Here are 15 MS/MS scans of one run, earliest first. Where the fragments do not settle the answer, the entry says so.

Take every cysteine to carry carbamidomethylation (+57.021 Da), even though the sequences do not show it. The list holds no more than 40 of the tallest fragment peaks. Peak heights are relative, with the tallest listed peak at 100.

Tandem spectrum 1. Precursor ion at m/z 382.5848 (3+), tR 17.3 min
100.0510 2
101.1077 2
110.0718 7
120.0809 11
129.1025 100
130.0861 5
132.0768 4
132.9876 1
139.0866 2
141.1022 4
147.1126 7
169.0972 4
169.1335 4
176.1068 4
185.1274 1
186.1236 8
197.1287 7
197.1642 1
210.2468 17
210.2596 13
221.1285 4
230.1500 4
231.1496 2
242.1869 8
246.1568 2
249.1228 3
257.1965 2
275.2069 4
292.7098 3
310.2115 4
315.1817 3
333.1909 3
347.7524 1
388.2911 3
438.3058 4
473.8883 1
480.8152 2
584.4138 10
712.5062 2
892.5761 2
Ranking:
1) GKFTKPVLKK - 99%
Mods: none | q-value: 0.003 | Neutral mass: 1144.733 Da
Ion assignments: Imm-K = 101.1077; Imm-F = 120.0809; y1-H2O = 129.1025; y1-NH3 = 130.0861; y1 = 147.1126; b2-NH3 = 169.0972; b2 = 186.1236; y2-H2O = 257.1965; y2 = 275.2069; y5++ = 292.7098; PVL internal = 310.2115; b3-H2O = 315.1817; b3 = 333.1909; y3 = 388.2911; KPVL internal = 438.3058; y8++ = 480.8152; y5 = 584.4138; y6 = 712.5062

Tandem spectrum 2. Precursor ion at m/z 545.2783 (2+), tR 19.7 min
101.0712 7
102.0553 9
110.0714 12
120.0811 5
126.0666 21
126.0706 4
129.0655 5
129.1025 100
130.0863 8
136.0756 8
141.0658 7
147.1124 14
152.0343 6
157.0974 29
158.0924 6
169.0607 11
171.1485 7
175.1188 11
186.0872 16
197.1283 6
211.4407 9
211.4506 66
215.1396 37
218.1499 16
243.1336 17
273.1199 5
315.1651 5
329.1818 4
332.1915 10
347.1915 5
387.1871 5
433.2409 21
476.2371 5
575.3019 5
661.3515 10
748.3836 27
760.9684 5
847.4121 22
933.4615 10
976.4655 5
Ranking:
1) LEGTNVEEAK - 90%
Mods: none | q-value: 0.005 | Neutral mass: 1088.542 Da
Ion assignments: Imm-E = 102.0553; y1-H2O = 129.1025; y1-NH3 = 130.0863; y1 = 147.1124; a2 = 215.1396; y2 = 218.1499; b2 = 243.1336; GTN internal = 273.1199; TNV internal = 315.1651; y3-H2O = 329.1818; y3 = 347.1915; y7-NH3++ = 387.1871; y4 = 476.2371; y5 = 575.3019; y8 = 847.4121; y9 = 976.4655

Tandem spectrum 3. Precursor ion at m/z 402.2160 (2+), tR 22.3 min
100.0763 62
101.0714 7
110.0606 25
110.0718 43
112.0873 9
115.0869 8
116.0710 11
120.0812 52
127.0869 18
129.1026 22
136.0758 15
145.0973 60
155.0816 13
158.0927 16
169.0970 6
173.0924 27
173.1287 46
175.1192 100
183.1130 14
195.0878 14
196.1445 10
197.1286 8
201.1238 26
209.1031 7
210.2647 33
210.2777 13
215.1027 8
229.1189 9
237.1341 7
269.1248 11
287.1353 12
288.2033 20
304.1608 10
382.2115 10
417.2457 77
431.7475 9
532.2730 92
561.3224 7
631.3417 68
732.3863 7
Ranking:
1) SLADEIR - 45%
2) TAVDEIR - 45%
Neutral mass: 802.417 Da
Ion assignments (top candidate): Imm-R-NH3 = 112.0873; y1-NH3 = 158.0927; a2 = 173.1287; y1 = 175.1192; b2-H2O = 183.1130; b2 = 201.1238; y2 = 288.2033; y3 = 417.2457; y4 = 532.2730

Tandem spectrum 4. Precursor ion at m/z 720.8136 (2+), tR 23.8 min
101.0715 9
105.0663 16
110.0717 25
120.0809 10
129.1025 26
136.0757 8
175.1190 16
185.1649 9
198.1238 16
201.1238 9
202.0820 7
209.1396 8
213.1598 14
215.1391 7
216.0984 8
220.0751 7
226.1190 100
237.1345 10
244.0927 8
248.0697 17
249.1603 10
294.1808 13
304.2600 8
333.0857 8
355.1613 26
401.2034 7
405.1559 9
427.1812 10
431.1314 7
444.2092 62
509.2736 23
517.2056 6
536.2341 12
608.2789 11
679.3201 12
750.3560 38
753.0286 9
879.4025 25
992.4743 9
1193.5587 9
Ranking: no confident match
Neutral mass: 1439.613 Da

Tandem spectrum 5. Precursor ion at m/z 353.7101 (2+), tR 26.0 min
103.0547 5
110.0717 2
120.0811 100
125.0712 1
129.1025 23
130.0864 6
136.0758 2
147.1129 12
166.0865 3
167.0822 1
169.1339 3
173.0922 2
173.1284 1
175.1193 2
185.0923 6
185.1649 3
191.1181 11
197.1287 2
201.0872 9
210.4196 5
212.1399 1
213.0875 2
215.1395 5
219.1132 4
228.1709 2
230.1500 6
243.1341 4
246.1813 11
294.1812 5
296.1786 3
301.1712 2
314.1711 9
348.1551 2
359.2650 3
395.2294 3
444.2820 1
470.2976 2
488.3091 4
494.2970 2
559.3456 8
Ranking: unassigned
Neutral mass: 705.406 Da

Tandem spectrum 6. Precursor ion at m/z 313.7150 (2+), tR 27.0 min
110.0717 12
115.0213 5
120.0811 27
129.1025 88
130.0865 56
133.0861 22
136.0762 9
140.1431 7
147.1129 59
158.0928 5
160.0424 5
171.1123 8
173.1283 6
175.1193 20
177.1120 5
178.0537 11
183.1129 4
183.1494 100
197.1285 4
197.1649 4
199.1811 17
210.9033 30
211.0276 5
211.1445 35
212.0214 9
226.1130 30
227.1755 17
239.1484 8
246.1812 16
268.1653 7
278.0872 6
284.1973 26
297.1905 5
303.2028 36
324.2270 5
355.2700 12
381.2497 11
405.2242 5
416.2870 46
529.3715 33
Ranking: none found
Neutral mass: 625.415 Da

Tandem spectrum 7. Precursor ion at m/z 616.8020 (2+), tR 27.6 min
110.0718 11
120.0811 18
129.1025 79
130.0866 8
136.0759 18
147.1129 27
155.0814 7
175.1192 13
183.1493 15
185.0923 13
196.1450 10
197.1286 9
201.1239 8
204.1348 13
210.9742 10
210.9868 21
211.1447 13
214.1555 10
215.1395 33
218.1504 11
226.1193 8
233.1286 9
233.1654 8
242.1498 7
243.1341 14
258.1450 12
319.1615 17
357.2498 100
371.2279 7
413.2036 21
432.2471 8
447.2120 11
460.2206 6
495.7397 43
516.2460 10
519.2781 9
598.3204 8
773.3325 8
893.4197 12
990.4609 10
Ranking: unknown
Neutral mass: 1231.589 Da

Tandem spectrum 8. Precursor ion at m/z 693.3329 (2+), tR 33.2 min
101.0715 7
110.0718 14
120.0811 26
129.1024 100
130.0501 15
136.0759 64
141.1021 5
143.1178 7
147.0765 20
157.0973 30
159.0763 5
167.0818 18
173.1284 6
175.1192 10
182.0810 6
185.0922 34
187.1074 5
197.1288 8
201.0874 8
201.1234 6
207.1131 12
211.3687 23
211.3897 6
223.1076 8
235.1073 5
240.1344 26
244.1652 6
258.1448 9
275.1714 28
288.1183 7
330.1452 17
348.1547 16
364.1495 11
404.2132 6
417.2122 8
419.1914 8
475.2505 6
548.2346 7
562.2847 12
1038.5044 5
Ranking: unidentified
Neutral mass: 1384.651 Da

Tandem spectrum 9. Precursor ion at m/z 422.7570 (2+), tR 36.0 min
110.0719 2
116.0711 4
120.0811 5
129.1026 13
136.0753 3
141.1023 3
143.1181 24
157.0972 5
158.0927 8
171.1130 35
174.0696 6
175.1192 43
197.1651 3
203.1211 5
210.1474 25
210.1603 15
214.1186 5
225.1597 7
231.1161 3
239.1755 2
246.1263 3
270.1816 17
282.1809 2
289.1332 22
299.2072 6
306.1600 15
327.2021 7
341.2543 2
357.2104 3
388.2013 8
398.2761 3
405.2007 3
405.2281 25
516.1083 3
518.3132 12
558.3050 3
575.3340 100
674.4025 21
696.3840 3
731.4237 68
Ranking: unidentified
Neutral mass: 843.499 Da

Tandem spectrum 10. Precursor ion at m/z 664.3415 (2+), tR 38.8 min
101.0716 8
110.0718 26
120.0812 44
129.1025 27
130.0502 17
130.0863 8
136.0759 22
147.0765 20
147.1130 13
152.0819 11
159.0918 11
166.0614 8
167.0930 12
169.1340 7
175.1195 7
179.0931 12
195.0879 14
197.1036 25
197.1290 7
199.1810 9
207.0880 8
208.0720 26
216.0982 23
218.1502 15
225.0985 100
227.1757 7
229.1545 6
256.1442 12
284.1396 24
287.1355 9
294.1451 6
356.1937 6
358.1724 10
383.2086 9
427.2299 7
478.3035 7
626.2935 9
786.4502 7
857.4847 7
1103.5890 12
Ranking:
1) SHPWVQDFIAK - 80%
Neutral mass: 1326.668 Da
Ion assignments: Imm-Q = 101.0716; Imm-H = 110.0718; Imm-F = 120.0812; y1-H2O = 129.1025; y1-NH3 = 130.0863; y1 = 147.1130; Imm-W = 159.0918; a2 = 197.1036; b2-H2O = 207.0880; y2 = 218.1502; b2 = 225.0985; PW-CO internal = 256.1442; PW internal = 284.1396; PWV internal = 383.2086; y4 = 478.3035; PWVQD internal = 626.2935; y9 = 1103.5890

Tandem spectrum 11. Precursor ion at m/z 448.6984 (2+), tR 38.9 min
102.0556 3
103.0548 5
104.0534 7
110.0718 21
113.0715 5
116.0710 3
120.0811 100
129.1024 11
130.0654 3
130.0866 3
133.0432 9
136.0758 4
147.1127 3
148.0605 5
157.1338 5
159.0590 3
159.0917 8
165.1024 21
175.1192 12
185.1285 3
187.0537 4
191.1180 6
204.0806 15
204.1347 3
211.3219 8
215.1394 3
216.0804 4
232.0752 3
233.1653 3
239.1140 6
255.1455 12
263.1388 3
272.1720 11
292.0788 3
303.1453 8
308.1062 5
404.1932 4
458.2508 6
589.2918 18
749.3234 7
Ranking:
1) FCLDADR - 30%
Neutral mass: 895.382 Da
Ion assignments: Imm-F = 120.0811; Imm-C(cam) = 133.0432; y1 = 175.1192; b2 = 308.1062; y5 = 589.2918; y6 = 749.3234

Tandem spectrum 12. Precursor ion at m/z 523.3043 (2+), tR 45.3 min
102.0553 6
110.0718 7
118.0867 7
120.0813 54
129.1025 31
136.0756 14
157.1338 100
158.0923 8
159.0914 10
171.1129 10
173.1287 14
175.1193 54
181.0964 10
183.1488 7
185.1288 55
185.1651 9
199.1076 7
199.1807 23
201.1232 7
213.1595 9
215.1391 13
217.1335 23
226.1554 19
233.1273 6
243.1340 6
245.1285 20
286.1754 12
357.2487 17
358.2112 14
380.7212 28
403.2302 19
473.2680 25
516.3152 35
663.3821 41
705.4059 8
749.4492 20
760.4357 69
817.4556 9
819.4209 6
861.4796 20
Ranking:
1) AITPFLLDR - 95%
Mods: none | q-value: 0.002 | Neutral mass: 1044.594 Da
Ion assignments: Imm-F = 120.0813; a2 = 157.1338; y1-NH3 = 158.0923; TP-CO internal = 171.1129; y1 = 175.1193; TP-H2O internal = 181.0964; b2 = 185.1288; TP internal = 199.1076; IT internal = 215.1391; PF-CO internal = 217.1335; PF internal = 245.1285; b3 = 286.1754; PFL internal = 358.2112; y6++ = 380.7212; y3 = 403.2302; y4 = 516.3152; y5 = 663.3821; y6 = 760.4357; y7 = 861.4796

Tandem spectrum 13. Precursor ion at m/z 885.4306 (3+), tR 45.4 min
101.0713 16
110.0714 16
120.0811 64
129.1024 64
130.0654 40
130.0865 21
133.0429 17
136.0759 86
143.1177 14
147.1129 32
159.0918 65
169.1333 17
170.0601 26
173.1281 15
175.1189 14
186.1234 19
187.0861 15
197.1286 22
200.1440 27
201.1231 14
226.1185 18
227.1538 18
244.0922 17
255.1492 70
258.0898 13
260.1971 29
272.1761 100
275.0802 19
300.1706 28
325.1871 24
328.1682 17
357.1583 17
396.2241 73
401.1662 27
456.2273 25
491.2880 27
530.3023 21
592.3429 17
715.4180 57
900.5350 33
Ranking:
1) WLQDCNPSTDFGYAVGKPCVVLK - 60%
Neutral mass: 2653.270 Da
Ion assignments: Imm-Q = 101.0713; Imm-F = 120.0811; y1-H2O = 129.1024; y1-NH3 = 130.0865; Imm-C(cam) = 133.0429; Imm-Y = 136.0759; y1 = 147.1129; Imm-W = 159.0918; GK internal = 186.1234; QD internal = 244.0922; PC internal = 258.0898; y2 = 260.1971; a2 = 272.1761; CN internal = 275.0802; b2 = 300.1706; PCV internal = 357.1583; PSTD internal = 401.1662; PCVV internal = 456.2273; y6 = 715.4180; y8 = 900.5350

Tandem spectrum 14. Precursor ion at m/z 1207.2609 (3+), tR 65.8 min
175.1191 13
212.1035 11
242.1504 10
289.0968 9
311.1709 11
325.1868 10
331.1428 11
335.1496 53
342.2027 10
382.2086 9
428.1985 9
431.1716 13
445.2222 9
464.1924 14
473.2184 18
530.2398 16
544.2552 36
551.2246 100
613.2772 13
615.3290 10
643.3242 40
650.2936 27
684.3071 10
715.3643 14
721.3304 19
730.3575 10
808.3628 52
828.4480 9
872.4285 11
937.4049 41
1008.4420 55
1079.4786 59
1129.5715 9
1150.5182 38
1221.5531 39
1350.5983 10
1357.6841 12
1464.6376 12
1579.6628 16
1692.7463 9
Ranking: unknown
Neutral mass: 3618.761 Da

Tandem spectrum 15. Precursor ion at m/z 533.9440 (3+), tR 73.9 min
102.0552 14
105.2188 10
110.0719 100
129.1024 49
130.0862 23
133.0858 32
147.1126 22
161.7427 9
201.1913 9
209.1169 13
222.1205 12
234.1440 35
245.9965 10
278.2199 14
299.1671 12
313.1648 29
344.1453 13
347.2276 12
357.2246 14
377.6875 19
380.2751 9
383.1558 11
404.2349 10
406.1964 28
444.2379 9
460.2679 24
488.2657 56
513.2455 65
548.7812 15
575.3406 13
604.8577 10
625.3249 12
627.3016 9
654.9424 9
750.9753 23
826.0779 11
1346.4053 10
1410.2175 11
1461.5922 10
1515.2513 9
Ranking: not identified
Neutral mass: 1598.810 Da

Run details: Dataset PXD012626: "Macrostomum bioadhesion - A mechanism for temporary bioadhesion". The specimen is from Macrostomum lignano. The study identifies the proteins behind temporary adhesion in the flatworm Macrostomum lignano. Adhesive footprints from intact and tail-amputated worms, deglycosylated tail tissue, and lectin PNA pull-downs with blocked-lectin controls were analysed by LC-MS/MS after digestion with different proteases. Sample conditions: strain: DV1. Digested with trypsin. For these measurements the instrument was Q Exactive and fragmentation was done by HCD.